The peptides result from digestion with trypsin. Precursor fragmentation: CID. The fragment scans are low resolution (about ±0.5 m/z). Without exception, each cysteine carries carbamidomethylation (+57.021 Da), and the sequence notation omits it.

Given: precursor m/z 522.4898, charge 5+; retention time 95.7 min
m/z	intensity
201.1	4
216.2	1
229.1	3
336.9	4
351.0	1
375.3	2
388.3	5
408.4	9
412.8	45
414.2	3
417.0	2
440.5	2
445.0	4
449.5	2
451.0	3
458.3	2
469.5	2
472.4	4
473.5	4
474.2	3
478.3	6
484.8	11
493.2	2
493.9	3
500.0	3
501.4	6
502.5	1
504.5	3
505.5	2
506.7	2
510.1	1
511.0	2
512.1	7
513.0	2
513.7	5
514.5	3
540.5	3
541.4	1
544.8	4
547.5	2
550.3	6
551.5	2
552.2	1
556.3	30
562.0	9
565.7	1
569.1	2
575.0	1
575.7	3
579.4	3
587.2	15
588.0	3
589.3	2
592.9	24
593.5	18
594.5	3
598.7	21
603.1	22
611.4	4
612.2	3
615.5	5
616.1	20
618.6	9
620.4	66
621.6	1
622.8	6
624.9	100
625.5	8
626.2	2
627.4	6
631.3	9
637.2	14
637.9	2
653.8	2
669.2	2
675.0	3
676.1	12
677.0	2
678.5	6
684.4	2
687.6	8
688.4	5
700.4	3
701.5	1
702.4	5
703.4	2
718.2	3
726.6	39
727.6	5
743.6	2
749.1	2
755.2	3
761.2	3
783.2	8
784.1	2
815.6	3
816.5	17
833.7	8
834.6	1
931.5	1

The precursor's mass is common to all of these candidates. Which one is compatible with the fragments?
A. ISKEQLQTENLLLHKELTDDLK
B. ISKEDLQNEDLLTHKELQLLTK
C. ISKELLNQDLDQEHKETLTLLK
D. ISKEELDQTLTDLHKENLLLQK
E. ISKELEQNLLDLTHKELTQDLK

The peptide is ISKEELDQTLTDLHKENLLLQK (D). Totals of matched b and y ions: 13 for A, 8 for B, 13 for C, 31 for D and 17 for E.

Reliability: 99%
Interpreted peaks: 201.1 (b2); 388.3 (y3); 408.4 (b7^2+); 458.3 (b4); 484.8 (y12^3+); 501.4 (y4); 502.5 (y4 iso1); 556.3 (y14^3+); 562.0 (y9^2+); 587.2 (b5); 588.0 (b5 iso1); 592.9 (y15-18^3+); 598.7 (y15^3+); 618.6 (y10^2+); 637.2 (y16^3+); 676.1 (y11^2+); 700.4 (b6); 701.5 (b6 iso1); 726.6 (y12^2+); 783.2 (y13^2+); 815.6 (b7)